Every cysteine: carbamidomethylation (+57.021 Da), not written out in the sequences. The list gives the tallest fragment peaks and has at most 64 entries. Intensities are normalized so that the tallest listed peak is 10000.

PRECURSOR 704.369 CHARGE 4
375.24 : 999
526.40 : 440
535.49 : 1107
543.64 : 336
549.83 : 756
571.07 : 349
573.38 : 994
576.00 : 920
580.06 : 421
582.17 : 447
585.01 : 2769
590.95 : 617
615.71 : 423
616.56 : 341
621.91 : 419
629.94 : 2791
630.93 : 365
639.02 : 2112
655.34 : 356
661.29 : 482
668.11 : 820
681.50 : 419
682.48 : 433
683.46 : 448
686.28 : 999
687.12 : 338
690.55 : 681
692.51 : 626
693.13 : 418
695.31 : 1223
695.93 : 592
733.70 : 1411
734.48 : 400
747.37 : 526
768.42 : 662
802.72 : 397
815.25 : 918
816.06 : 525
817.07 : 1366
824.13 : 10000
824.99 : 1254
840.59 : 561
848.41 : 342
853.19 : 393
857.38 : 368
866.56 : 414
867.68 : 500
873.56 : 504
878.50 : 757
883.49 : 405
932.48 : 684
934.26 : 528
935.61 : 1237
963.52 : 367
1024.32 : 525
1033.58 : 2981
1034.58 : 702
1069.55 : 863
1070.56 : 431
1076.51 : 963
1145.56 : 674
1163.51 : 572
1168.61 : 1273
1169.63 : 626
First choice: LTAPGSQLPGFVPVAPICTDKINAANY
How sure: toss-up
Runners-up: n/a
Neutral mass: 2813.447 Da
Fragment ions: b11^2 (535.49), b7 (655.34), b8 (768.42), y15^2 (824.13), b9-17 (848.41), y16^2 (873.56), b11 (1069.55), b11 isotope (1070.56), b12 (1168.61)

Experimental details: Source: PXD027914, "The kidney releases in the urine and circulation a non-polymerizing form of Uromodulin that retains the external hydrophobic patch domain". Sample species: Homo sapiens. Sample conditions: method: Orbitrap Fusion Lumos, chymotrypsin digest, CID. Proteolysis: chymotrypsin. Ions fragmented via CID. Fragment masses are of low resolution, good to about 0.5 m/z.